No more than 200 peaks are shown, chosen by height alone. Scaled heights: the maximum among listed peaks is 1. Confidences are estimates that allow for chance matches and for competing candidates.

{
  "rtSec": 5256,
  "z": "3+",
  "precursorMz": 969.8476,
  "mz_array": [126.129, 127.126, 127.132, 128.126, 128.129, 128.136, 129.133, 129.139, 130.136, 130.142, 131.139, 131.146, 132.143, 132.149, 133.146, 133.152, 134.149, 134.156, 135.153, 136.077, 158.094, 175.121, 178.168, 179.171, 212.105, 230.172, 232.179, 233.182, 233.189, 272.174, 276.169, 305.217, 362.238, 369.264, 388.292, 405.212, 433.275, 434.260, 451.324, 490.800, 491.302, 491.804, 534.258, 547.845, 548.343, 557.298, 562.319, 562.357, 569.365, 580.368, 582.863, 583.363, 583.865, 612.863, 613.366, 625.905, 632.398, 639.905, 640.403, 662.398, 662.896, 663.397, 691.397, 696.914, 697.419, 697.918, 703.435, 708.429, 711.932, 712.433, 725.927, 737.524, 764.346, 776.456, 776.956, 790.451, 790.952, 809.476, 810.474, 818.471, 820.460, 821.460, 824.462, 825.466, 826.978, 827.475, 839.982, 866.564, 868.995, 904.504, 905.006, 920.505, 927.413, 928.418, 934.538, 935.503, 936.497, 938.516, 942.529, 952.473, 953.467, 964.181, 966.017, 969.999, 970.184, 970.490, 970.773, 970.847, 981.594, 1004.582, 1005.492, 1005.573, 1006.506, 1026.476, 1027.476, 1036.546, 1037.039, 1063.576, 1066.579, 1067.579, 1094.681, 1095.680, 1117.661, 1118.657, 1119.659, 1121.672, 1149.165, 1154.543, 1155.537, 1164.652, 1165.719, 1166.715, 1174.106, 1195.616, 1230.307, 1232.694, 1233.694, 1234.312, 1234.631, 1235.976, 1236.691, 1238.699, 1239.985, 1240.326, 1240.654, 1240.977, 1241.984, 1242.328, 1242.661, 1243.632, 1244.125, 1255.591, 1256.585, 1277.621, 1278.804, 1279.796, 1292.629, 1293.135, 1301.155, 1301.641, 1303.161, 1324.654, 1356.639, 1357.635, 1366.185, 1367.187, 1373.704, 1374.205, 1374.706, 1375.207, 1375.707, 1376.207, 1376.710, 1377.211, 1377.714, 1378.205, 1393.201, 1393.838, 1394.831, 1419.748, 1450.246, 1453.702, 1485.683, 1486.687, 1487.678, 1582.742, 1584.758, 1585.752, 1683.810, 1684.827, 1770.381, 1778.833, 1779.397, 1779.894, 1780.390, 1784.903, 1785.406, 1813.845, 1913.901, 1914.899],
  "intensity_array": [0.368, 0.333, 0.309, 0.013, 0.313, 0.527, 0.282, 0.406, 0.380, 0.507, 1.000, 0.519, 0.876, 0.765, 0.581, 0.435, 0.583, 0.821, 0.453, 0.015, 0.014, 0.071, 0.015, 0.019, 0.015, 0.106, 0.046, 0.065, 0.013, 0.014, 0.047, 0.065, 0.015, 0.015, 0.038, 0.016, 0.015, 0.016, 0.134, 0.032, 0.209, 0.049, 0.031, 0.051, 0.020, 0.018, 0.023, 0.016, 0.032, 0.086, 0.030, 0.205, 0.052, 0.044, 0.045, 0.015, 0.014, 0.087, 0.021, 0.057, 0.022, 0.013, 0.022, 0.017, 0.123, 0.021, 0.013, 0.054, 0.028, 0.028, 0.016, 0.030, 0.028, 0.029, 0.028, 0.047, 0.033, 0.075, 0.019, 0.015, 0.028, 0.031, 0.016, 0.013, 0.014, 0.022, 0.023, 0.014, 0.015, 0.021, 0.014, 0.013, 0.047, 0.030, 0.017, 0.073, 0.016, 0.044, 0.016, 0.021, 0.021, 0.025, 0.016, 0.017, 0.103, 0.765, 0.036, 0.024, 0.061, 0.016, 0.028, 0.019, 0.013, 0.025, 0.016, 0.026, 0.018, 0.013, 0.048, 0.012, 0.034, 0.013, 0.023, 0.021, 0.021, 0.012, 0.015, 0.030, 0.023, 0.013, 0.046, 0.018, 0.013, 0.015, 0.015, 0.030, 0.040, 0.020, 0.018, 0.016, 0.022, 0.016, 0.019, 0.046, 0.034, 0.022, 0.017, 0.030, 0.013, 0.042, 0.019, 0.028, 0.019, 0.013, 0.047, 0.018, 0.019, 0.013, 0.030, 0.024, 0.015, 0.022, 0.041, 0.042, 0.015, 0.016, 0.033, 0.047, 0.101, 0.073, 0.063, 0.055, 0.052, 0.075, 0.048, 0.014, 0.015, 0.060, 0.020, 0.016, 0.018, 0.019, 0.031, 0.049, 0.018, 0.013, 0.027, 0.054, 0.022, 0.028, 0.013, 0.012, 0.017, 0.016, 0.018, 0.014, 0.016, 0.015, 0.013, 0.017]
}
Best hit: (tmtpro)-GAEK(tmtpro)TEVVETTQVYTEEETR
Reliability: 0.99
Modifications: a TMTpro tag on the N-terminus and a TMTpro tag on K4
Formula: C112[13C]14H205N27[15N]4O46
Error: +7.0 ppm
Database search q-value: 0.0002
Taxon: Mus musculus
Residues the ladder does not order: T5-E6, T15-E16
Interpreted peaks: 126.129 (reporter) | 127.126 (reporter) | 127.132 (reporter) | 128.126 (reporter) | 128.129 (reporter) | 128.136 (reporter) | 129.133 (reporter) | 129.139 (reporter) | 130.136 (reporter) | 130.142 (reporter) | 131.139 (reporter) | 131.146 (reporter) | 132.143 (reporter) | 132.149 (reporter) | 133.146 (reporter) | 133.152 (reporter) | 134.149 (reporter) | 134.156 (reporter) | 135.153 (reporter) | 136.077 (Y immonium) | 158.094 (y1-NH3) | 175.121 (y1) | 276.169 (y2) | 305.217 (tag ion) | 362.238 (b1) | 405.212 (y3) | 433.275 (b2) | 534.258 (y4) | 562.319 (b3) | 612.863 (b6++) | 613.366 (b6++ M+1) | 662.398 (b7++) | 662.896 (b7++ M+1) | 663.397 (b7++ M+2) | 711.932 (b8++) | 712.433 (b8++ M+1) | 764.346 (y6) | 776.456 (b9++) | 776.956 (b9++ M+1) | 818.471 (b10-NH3++) | 826.978 (b10++) | 827.475 (b10++ M+1) | 868.995 (b11-NH3++) | 927.413 (y7) | 928.418 (y7 M+1) | 964.181 (precursor-NH3+++) | 1026.476 (y8) | 1027.476 (y8 M+1) | 1154.543 (y9) | 1155.537 (y9 M+1) | 1255.591 (y10) | 1256.585 (y10 M+1) | 1356.639 (y11) | 1357.635 (y11 M+1) | 1485.683 (y12) | 1486.687 (y12 M+1) | 1487.678 (y12 M+2) | 1584.758 (y13) | 1683.810 (y14) | 1684.827 (y14 M+1) | 1913.901 (y16) | 1914.899 (y16 M+1)

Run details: Sample from Mus musculus. Recorded for this sample: run type: fraction series; material: neocortex; fraction: basic pH fraction 42. Digestion was done with trypsin. Which instrument and fragmentation? Orbitrap Exploris 480 and HCD.